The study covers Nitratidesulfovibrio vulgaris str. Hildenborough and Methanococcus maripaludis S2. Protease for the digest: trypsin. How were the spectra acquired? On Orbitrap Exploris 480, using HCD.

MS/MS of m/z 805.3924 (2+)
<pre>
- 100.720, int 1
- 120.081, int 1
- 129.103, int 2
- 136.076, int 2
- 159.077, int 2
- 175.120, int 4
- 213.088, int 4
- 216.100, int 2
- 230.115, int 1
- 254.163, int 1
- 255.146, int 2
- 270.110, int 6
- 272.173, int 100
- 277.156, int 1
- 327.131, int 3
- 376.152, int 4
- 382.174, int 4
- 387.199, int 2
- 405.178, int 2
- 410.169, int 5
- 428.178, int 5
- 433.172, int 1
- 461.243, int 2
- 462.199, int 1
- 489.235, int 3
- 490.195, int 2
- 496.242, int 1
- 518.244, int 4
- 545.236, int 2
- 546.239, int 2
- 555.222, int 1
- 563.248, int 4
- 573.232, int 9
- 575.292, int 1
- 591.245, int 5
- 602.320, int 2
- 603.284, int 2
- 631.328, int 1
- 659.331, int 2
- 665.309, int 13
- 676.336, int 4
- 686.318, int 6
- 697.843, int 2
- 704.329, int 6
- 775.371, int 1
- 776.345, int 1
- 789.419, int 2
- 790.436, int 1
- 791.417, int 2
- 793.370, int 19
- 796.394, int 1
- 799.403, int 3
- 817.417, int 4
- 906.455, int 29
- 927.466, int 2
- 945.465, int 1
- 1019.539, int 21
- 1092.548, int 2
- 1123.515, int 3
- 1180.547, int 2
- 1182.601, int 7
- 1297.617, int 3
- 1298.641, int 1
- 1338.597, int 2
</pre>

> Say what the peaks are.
[(120.081, "immonium F"), (136.076, "immonium Y"), (159.077, "b2"), (175.120, "y1"), (213.088, "int(PD)"), (216.100, "b3"), (254.163, "y2-18"), (255.146, "y2-17"), (270.110, "int(GPD)"), (272.173, "y2"), (277.156, "int(YL)"), (327.131, "int(GGPD)"), (376.152, "int(PDY)"), (387.199, "y3"), (410.169, "b5-18"), (428.178, "b5"), (433.172, "int(GPDY)"), (489.235, "int(PDYL)"), (518.244, "y4"), (563.248, "a6"), (573.232, "b6-18"), (591.245, "b6"), (602.320, "int(PDYLL)"), (665.309, "y5"), (676.336, "a7"), (686.318, "b7-18"), (697.843, "y11^2"), (704.329, "b7"), (776.345, "y6-17"), (789.419, "a8"), (793.370, "y6"), (796.394, "prec-18^2"), (799.403, "b8-18"), (817.417, "b8"), (906.455, "y7"), (927.466, "b9-18"), (945.465, "b9"), (1019.539, "y8"), (1092.548, "b10"), (1182.601, "y9"), (1297.617, "y10"), (1338.597, "b12")]

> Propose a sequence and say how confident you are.
TGGPDYLLQFMDPR
Confidence: 0.99

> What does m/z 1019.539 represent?
m/z 1019.539 is due to y8, that is, the last 8 residues (LLQFMDPR), charge 1+.

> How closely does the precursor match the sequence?
Referenced to the computed m/z of 805.3876, the error is +6.0 ppm.

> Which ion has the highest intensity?
The ion y2 gives the peak at m/z 272.173; it corresponds to the last 2 residues (PR), charge 1+.